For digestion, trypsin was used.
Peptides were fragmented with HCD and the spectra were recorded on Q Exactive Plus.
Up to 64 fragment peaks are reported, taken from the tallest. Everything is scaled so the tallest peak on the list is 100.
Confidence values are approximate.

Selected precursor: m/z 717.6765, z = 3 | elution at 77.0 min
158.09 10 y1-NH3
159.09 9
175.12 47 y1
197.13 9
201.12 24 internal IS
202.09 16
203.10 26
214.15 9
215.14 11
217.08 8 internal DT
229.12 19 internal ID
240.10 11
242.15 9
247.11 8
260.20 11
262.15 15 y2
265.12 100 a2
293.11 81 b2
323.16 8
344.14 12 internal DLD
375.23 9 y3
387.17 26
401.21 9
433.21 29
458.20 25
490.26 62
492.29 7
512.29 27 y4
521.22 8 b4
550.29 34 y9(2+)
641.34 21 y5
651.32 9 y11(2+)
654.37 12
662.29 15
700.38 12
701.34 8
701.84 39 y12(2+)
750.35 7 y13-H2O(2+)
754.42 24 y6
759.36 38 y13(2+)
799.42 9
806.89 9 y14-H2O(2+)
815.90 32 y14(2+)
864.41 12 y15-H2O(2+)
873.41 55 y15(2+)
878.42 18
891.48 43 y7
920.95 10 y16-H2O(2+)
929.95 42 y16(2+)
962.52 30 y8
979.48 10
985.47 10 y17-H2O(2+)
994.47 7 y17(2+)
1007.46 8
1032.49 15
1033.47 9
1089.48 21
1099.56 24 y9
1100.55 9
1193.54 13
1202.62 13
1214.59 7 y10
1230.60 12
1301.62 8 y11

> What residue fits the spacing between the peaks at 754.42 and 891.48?
The residue matching the gap of 137.06 is histidine (H), residue mass 137.06.

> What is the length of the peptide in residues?
Its length is 18 residues.

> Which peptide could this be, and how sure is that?
YEIDLDTSDHAHLEHISR [high]

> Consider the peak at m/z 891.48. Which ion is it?
The ion y7 gives the peak at m/z 891.48; it corresponds to the last 7 residues (HLEHISR), charge 1+.